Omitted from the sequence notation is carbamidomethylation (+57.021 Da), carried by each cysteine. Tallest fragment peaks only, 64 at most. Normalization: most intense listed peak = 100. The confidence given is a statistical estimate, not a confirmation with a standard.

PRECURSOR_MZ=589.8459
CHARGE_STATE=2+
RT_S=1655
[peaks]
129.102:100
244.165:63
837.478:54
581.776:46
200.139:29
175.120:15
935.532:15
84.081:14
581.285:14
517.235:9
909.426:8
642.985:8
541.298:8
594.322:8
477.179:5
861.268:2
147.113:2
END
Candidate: AAAKPKAPAEPK (prob. 90%)
Chemical formula: C53H91N15O15; Calculated monoisotopic mass: 1177.6819 Da; Precursor mass error: -4.0 ppm; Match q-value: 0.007; Taxon: Pseudomonas putida; Precursor neutral mass: 1177.677 Da; Residues whose order the peaks leave open: A1-K4, P5-A7, P8-E10
Peak assignments:
129.10 → y1-H2O
244.17 → y2
837.48 → y8
935.53 → b10
84.08 → imm K-NH3
541.30 → y5
594.32 → y6-H2O
147.11 → y1

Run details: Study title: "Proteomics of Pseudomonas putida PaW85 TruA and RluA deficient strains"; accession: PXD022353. Species: Pseudomonas putida KT2440. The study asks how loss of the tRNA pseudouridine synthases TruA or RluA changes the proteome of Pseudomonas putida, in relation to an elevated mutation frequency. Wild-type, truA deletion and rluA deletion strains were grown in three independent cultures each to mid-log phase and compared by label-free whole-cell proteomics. Experimental condition: strain: PaW85 (KT2440 isogenic); material: whole cells; genotype: rluA deletion; medium: M9 glucose + casamino acids; time: mid-log phase. Peptides were generated by digestion with trypsin. MS used: LTQ Orbitrap XL.